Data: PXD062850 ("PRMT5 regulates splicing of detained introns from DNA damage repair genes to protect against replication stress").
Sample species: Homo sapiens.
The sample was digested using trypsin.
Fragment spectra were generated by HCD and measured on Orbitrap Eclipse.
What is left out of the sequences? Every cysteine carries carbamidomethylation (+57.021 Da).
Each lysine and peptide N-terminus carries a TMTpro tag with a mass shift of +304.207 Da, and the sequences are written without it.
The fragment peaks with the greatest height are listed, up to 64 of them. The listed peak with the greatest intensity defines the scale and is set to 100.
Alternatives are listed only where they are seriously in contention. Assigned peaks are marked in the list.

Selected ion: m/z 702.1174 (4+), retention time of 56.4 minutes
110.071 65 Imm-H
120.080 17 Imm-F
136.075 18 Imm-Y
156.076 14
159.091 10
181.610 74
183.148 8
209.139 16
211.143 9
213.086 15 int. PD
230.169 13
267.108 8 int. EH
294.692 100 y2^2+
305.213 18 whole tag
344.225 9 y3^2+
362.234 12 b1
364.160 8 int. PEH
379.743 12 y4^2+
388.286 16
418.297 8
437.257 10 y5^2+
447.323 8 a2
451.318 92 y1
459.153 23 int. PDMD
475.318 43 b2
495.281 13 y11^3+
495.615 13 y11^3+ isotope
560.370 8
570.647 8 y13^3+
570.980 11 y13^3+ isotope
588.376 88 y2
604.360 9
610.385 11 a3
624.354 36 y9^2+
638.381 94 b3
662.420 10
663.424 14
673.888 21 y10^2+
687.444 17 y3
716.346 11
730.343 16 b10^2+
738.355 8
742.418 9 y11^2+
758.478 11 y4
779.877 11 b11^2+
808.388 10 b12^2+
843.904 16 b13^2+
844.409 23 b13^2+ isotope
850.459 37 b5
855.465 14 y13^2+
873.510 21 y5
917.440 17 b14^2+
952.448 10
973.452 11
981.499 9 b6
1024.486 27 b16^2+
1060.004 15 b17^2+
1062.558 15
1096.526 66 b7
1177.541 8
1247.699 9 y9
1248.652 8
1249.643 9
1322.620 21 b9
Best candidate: GLYPDMDPEHVGAFVDAVHK
Estimated confidence: 99%
Could also be: none found
Elemental formula: C115[13C]14H195N27[15N]4O36S | Calculated monoisotopic mass: 2804.4453 Da | Intensity explained: 79% | Backbone bonds with an ion: 17 of 19 | Protein's organism: Homo sapiens